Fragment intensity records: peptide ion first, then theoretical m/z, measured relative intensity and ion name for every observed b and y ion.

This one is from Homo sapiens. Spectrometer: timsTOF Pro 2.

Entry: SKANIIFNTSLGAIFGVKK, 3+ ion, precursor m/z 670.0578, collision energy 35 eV
<peaks>
x=275.208 y=54 [y2+]
x=287.171 y=70 [b3+]
x=346.229 y=60 [y6++]
x=466.800 y=50 [y9++]
x=495.274 y=89 [b9++]
x=510.316 y=58 [y10++]
x=514.298 y=46 [b5+]
x=578.366 y=55 [y5+]
x=617.861 y=63 [y12++]
x=623.843 y=41 [b12++]
x=627.382 y=53 [b6+]
x=659.362 y=47 [b13++]
x=691.396 y=70 [y13++]
x=691.450 y=42 [y6+]
x=747.938 y=78 [y14++]
x=762.487 y=9 [y7+]
x=774.451 y=45 [b7+]
x=804.480 y=68 [y15++]
x=819.509 y=100 [y8+]
x=861.501 y=58 [y16++]
x=888.494 y=57 [b8+]
x=897.020 y=32 [y17++]
x=932.593 y=99 [y9+]
x=989.541 y=48 [b9+]
x=1019.625 y=6 [y10+]
x=1076.573 y=28 [b10+]
x=1120.672 y=40 [y11+]
x=1189.658 y=52 [b11+]
x=1234.715 y=35 [y12+]
x=1317.716 y=21 [b13+]
x=1381.784 y=38 [y13+]
</peaks>

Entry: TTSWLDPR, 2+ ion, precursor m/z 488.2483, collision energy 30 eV
<peaks>
x=272.172 y=77 [y2+]
x=290.135 y=80 [b3+]
x=387.199 y=73 [y3+]
x=500.283 y=33 [y4+]
x=589.298 y=47 [b5+]
x=686.362 y=66 [y5+]
x=704.325 y=66 [b6+]
x=773.394 y=100 [y6+]
x=874.442 y=82 [y7+]
</peaks>

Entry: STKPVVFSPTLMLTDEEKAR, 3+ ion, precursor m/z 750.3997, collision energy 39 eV
<peaks>
x=414.235 y=45 [b4+]
x=513.303 y=26 [b5+]
x=603.313 y=64 [y10++]
x=612.372 y=46 [b6+]
x=632.336 y=38 [y5+]
x=701.394 y=85 [b13++]
x=702.364 y=72 [y12++]
x=745.880 y=58 [y13++]
x=747.363 y=100 [y6+]
x=751.918 y=19 [b14++]
x=759.440 y=26 [b7+]
x=819.414 y=47 [y14++]
x=846.472 y=31 [b8+]
x=848.411 y=32 [y7+]
x=868.948 y=47 [y15++]
x=961.495 y=31 [y8+]
x=967.009 y=72 [y17++]
x=1081.580 y=21 [y19++]
x=1092.535 y=47 [y9+]
x=1288.697 y=15 [b12+]
x=1403.720 y=42 [y12+]
</peaks>

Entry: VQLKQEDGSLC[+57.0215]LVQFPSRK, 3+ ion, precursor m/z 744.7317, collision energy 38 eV
<peaks>
x=487.299 y=11 [y4+]
x=493.251 y=85 [b9++]
x=597.372 y=68 [b5+]
x=629.808 y=93 [b11++]
x=634.367 y=71 [y5+]
x=686.350 y=46 [b12++]
x=726.414 y=23 [b6+]
x=762.426 y=31 [y6+]
x=818.412 y=91 [y14++]
x=861.494 y=41 [y7+]
x=882.441 y=59 [y15++]
x=898.463 y=94 [b8+]
x=946.488 y=66 [y16++]
x=974.578 y=40 [y8+]
x=985.495 y=25 [b9+]
x=1003.030 y=77 [y17++]
x=1067.060 y=100 [y18++]
x=1098.579 y=46 [b10+]
x=1134.609 y=78 [y9+]
</peaks>